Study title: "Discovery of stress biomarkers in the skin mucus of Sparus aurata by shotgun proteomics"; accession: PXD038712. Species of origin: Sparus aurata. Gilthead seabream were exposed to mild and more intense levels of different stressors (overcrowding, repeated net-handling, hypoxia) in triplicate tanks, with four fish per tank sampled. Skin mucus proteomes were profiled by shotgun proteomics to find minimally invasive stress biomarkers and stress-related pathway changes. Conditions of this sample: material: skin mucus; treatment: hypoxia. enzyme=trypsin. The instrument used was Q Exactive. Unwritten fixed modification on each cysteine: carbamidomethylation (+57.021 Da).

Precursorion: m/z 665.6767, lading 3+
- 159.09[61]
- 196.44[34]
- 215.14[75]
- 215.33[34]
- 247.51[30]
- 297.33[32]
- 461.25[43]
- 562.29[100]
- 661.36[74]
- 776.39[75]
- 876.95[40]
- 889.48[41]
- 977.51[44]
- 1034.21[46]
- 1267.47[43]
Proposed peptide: ELLDRTNYTLDVTTGQR [0.90]
Molecular formula: C84H139N25O31; Calculated monoisotopic mass: 1994.0069 Da; Precursor mass error: +0.7 ppm; Intensity explained: 58%; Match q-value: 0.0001; Protein match: Synaptotagmin binding, cytoplasmic RNA interacting protein (SYNCRIP, A0A671U0E9); Position in protein: 127-143; Species: Sparus aurata; Residues the ladder does not order: E1-L2, L3-T9, T14-R17
Explained peaks:
ion	m/z
a2	215.14
y4	461.25
y5	562.29
y6	661.36
y7	776.39
y15^2	876.95
y8	889.48